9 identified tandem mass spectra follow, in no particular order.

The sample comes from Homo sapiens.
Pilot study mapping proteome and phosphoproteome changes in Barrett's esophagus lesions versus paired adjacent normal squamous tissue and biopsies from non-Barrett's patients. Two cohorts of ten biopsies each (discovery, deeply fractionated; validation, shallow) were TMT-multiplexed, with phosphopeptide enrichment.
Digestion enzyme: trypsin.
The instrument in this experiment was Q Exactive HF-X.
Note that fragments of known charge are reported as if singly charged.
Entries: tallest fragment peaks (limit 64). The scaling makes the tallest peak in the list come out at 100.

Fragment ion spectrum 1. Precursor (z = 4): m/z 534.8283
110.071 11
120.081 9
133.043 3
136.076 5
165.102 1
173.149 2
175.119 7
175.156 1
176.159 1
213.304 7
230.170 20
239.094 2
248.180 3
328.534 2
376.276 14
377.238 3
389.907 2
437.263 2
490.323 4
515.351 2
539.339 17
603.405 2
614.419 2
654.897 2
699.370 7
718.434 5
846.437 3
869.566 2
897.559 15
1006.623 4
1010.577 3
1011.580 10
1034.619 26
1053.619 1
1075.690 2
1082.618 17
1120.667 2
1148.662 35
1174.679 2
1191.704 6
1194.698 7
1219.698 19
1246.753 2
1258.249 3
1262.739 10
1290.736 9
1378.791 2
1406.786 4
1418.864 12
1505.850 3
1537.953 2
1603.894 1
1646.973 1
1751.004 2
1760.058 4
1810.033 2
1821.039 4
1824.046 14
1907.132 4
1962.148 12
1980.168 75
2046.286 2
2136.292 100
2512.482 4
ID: [TMT6plex]-FLIDK[TMT6plex]NGC[Carbamidomethyl]VVK[TMT6plex]R (confidence 0.90)
Molecular formula: C88[13C]12H169N22[15N]3O23S
Explained intensity: 34%
Peak assignments: 120.081 imm F, 133.043 imm C(cam), 175.119 y1, 230.170 whole tag, 377.238 b1, 437.263 y5-NH3 2+, 490.323 b2, 515.351 y2-NH3, 603.405 b3, 614.419 y3-NH3, 718.434 b4, 1075.690 b5, 1246.753 b7, 1378.791 a8, 1406.786 b8, 1418.864 y8, 1505.850 b9, 1646.973 y10, 1760.058 y11, 2136.292 prec

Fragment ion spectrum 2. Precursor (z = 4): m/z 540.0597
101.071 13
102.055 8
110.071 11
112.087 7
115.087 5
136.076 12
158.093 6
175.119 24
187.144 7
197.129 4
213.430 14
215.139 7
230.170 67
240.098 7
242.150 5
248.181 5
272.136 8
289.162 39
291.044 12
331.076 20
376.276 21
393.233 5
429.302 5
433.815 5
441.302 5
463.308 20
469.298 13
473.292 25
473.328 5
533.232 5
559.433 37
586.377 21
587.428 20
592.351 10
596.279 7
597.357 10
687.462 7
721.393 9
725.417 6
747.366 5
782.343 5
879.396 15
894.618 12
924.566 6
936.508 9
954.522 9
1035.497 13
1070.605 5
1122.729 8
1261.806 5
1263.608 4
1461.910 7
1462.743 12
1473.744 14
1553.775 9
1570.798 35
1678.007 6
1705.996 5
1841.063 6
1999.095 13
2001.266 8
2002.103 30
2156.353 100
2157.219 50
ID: [TMT6plex]-K[TMT6plex]PPLLDRPGEGSYNR (confidence 0.99)
Molecular formula: C90[13C]8H159N25[15N]2O27
Explained intensity: 46%
Peak assignments: 102.055 imm E, 112.087 imm R-NH3, 136.076 imm Y, 158.093 y1-NH3, 175.119 y1, 230.170 whole tag, 272.136 y2-NH3, 289.162 y2, 559.433 a1, 587.428 b1, 596.279 y5, 782.343 y7, 879.396 y8, 894.618 b4, 1035.497 y9, 1122.729 b6, 1261.806 b7-NH3, 1263.608 y11, 1473.744 y13, 1553.775 y14-NH3, 1570.798 y14, 1678.007 a12, 1705.996 b12, 2157.219 prec

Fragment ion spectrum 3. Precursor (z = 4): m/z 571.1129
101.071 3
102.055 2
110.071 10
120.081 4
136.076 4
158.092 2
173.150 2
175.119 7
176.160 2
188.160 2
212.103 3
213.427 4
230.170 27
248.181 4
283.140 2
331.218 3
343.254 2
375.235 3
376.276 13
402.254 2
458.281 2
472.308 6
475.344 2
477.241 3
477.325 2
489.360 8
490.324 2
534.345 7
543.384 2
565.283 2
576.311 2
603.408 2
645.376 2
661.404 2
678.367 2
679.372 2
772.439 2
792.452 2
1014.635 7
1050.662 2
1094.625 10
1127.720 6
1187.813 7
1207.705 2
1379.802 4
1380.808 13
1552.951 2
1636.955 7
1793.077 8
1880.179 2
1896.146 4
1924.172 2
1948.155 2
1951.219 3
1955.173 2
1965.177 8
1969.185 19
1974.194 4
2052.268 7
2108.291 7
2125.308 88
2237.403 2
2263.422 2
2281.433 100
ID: [TMT6plex]-TAYGK[TMT6plex]DLIK[TMT6plex]DLK[TMT6plex] (confidence 0.90)
Molecular formula: C94[13C]16H185N19[15N]4O27
Explained intensity: 40%
Peak assignments: 136.076 imm Y, 230.170 whole tag, 331.218 b1, 376.276 y1, 402.254 b2, 489.360 y2, 1094.625 b6, 1187.813 y6, 1207.705 b7, 1793.077 b10, 1880.179 y10, 1951.219 y11, 2281.433 prec

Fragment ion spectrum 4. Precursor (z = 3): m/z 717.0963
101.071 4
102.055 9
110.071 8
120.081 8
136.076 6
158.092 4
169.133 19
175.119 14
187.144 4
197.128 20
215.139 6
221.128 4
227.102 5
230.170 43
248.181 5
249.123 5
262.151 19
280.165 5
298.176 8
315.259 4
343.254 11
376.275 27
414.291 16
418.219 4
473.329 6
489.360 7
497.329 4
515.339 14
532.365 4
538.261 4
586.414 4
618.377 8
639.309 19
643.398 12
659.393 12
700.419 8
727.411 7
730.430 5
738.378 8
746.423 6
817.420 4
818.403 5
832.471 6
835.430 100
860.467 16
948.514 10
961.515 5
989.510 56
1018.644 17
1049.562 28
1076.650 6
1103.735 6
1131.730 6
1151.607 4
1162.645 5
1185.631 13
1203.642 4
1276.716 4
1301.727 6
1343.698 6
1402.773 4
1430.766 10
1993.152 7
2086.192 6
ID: [TMT6plex]-GFK[TMT6plex]LNIWDVGGQK[TMT6plex] (confidence 0.90)
Molecular formula: C92[13C]12H164N21[15N]3O24
Explained intensity: 18%
Peak assignments: 101.071 imm Q, 120.081 imm F, 230.170 whole tag, 376.275 y1, 618.377 y4, 700.419 y5-NH3, 832.471 y6, 1018.644 b5, 1103.735 a6, 1131.730 b6

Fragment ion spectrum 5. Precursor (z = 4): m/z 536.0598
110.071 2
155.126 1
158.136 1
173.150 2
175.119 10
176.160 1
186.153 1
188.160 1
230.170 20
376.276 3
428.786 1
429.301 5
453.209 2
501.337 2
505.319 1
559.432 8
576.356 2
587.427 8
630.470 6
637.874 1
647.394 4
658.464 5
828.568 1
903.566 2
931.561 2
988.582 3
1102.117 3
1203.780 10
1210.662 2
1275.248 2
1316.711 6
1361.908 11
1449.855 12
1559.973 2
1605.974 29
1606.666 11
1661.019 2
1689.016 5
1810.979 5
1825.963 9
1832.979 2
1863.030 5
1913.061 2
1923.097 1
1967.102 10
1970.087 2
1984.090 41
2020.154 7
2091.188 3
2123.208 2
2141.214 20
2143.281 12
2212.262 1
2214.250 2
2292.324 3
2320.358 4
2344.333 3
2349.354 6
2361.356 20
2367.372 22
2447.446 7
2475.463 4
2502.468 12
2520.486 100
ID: [TMT6plex]-K[TMT6plex]QSEGLTK[TMT6plex]EYDR (confidence 0.90)
Molecular formula: C85[13C]12H160N21[15N]3O29
Explained intensity: 19%
Peak assignments: 175.119 y1, 230.170 whole tag, 453.209 y3, 559.432 a1, 587.427 b1, 903.566 a4, 931.561 b4, 988.582 b5, 1210.662 y8, 1559.973 b8, 1661.019 a9, 1689.016 b9, 1967.102 b11, 2141.214 prec

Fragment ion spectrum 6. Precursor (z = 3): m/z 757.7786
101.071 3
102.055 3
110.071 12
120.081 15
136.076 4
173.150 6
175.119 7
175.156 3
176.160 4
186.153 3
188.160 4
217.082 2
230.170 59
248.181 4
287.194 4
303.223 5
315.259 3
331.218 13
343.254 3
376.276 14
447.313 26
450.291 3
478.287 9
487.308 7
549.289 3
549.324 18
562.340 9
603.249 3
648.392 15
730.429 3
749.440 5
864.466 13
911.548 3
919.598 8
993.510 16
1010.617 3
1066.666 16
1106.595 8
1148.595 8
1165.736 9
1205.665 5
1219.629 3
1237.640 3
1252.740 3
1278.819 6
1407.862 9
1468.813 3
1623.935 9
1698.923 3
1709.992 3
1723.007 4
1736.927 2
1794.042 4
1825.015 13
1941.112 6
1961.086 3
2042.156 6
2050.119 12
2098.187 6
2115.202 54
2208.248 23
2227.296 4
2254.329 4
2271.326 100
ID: [TMT6plex]-TFAVTDELVFK[TMT6plex]DAK[TMT6plex] (confidence 0.99)
Molecular formula: C97[13C]12H174N19[15N]3O29
Explained intensity: 66%
Peak assignments: 102.055 imm E, 120.081 imm F, 217.082 int(TD), 230.170 whole tag, 303.223 a1, 331.218 b1, 376.276 y1, 447.313 y2, 450.291 a2, 478.287 b2, 549.324 b3, 562.340 y3, 648.392 b4, 749.440 b5, 864.466 b6, 919.598 y4, 993.510 b7, 1066.666 y5, 1106.595 b8, 1165.736 y6, 1205.665 b9, 1278.819 y7, 1407.862 y8, 1623.935 y10, 1709.992 b11, 1723.007 y11, 1794.042 y12, 1825.015 b12, 1941.112 y13, 2271.326 prec

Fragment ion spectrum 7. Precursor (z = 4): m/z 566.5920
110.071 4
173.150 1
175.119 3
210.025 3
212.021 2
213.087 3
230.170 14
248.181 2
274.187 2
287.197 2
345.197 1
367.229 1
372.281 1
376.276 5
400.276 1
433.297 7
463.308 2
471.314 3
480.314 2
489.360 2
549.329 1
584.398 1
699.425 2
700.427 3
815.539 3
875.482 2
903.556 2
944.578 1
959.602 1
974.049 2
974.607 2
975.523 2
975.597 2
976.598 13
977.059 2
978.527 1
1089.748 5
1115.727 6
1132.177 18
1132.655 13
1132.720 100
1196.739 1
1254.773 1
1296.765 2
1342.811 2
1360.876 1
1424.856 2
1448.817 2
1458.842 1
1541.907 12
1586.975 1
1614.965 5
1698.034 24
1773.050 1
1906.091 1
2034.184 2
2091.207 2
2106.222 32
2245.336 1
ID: [TMT6plex]-IK[TMT6plex]DEK[TMT6plex]SPEWSK[TMT6plex] (confidence 0.90)
Molecular formula: C92[13C]16H175N19[15N]4O28
Explained intensity: 16%
Peak assignments: 230.170 whole tag, 376.276 y1, 463.308 y2, 815.539 b3, 875.482 y5, 944.578 b4, 1132.177 prec 2+, 1448.817 y8, 1586.975 a8, 1614.965 b8

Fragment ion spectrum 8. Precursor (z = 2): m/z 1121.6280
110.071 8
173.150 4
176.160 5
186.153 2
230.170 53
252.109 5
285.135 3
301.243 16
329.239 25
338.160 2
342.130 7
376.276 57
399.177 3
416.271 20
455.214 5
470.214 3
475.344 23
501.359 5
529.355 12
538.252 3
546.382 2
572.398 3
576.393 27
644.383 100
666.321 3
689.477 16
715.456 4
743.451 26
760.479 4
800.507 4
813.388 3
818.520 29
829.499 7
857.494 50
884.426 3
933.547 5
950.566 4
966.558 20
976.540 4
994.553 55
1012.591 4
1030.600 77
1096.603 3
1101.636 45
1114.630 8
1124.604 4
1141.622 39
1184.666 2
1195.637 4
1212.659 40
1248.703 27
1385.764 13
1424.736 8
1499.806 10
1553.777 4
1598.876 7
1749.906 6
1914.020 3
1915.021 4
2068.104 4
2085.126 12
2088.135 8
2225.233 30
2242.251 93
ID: [TMT6plex]-VSLDVNHFAPDELTVK[TMT6plex] (confidence 0.99)
Molecular formula: C96[13C]8H166N22[15N]2O30
Explained intensity: 90%
Peak assignments: 110.071 imm H, 230.170 whole tag, 252.109 int(NH), 285.135 int(HF), 301.243 a1, 329.239 b1, 342.130 int(PDE), 376.276 y1, 399.177 int(NHF), 416.271 b2, 455.214 int(PDEL), 470.214 int(NHFA), 475.344 y2, 501.359 a3, 529.355 b3, 576.393 y3, 644.383 b4, 689.477 y4, 715.456 a5, 743.451 b5, 800.507 y5-H2O, 818.520 y5, 829.499 a6, 857.494 b6, 933.547 y6, 966.558 a7, 976.540 b7-H2O, 994.553 b7, 1012.591 y7-H2O, 1030.600 y7, 1101.636 y8, 1124.604 b8-NH3, 1141.622 b8, 1184.666 a9, 1195.637 b9-NH3, 1212.659 b9, 1248.703 y9, 1385.764 y10, 1424.736 b11, 1499.806 y11, 1553.777 b12, 1598.876 y12, 1749.906 b14-H2O, 1914.020 y15, 1915.021 y15 M+1, 2242.251 prec

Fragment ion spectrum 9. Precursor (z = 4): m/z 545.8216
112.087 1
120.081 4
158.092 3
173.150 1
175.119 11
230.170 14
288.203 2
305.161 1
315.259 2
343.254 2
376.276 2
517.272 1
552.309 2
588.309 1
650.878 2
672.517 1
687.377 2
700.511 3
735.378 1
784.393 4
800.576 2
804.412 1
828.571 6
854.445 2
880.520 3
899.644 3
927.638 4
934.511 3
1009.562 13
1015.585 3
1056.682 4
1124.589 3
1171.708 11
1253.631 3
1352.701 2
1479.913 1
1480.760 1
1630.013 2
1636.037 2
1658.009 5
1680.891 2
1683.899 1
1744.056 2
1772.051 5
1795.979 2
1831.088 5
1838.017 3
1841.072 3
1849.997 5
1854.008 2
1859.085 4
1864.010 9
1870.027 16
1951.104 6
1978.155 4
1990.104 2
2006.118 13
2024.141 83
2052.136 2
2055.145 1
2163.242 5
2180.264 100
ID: [TMT6plex]-LK[TMT6plex]QVEDEK[TMT6plex]NSFR (confidence 0.99)
Molecular formula: C88[13C]12H165N22[15N]3O28
Explained intensity: 55%
Peak assignments: 112.087 imm R-NH3, 120.081 imm F, 158.092 y1-NH3, 175.119 y1, 230.170 whole tag, 305.161 y2-NH3, 315.259 a1, 343.254 b1, 650.878 b7 2+, 672.517 a2, 700.511 b2, 800.576 a3, 828.571 b3, 880.520 y5, 899.644 a4, 927.638 b4, 1009.562 y6, 1056.682 b5, 1124.589 y7, 1171.708 b6, 1253.631 y8, 1352.701 y9, 1480.760 y10, 1630.013 a8, 1658.009 b8, 1744.056 a9, 1772.051 b9, 1831.088 a10, 1838.017 y11, 1841.072 b10-H2O, 1859.085 b10, 2180.264 prec